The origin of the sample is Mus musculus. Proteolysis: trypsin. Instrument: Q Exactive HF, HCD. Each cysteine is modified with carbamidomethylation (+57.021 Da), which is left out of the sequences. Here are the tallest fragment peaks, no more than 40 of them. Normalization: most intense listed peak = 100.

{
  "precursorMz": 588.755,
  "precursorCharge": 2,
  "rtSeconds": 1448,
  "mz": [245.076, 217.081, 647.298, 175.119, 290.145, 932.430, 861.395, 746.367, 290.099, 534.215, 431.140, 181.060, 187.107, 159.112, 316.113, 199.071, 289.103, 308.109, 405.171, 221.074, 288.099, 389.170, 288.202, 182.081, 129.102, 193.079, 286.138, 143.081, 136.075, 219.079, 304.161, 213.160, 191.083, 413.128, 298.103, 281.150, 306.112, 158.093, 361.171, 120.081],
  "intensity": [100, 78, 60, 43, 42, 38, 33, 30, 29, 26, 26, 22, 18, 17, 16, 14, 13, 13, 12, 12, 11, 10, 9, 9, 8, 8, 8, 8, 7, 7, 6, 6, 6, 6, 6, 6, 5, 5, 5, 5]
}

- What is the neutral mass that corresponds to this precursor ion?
  By the relation M = (m/z − 1.00728) × 2, M is 1175.495 Da.

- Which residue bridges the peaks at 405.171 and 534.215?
  For a gap of 129.044, the match is glutamate (E), with residue mass 129.043.

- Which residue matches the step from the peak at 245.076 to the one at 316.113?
  Taking the difference yields 71.037, in agreement with alanine (A), residue mass 71.037.

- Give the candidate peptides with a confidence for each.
  DEADVLEDDR (firm, 99%)

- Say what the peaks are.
  175.119 (y1), 290.145 (y2), 405.171 (y3), 534.215 (y4), 647.298 (y5), 746.367 (y6), 861.395 (y7), 932.430 (y8), 245.076 (b2), 316.113 (b3), 431.140 (b4), 158.093 (y1-NH3), 298.103 (b3-H2O), 413.128 (b4-H2O), 217.081 (a2), 213.160 (internal VL), 286.138 (internal ADV)

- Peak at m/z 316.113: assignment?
  You are looking at b3 at m/z 316.113, which corresponds to the first 3 residues (DEA), charge 1+.

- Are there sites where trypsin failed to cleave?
  Missed sites: 0.